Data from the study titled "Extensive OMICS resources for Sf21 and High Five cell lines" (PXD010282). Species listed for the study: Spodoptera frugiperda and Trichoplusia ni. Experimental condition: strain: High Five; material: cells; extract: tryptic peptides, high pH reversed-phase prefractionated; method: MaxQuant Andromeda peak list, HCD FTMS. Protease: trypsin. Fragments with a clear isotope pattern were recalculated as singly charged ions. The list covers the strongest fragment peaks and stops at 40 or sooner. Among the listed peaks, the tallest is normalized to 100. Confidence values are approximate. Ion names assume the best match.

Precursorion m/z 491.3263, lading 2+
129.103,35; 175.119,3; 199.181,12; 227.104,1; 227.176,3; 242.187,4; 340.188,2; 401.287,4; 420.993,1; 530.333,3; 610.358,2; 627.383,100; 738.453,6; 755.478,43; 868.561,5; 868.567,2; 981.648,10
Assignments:
* 175.119 = y1
* 401.287 = y3
* 530.333 = y4
* 627.383 = y5
* 755.478 = y6
* 868.561 = y7
* 227.176 = b2
* 610.358 = y5-NH3
* 738.453 = y6-NH3
* 199.181 = a2
* 981.648 = parent
* 227.104 = PE internal
* 242.187 = LK internal
* 340.188 = PEI internal
Best candidate: LLKPEILR (99%)
Mods: none | Precursor mass error: -0.2 ppm | Source protein: RNA helicase (LOC118274820, A0A2H1VKS8) | Organism: Spodoptera frugiperda | Observed mass: 980.638 Da | Termini: one end was not made by the enzyme | Order not fixed by the main ion series: none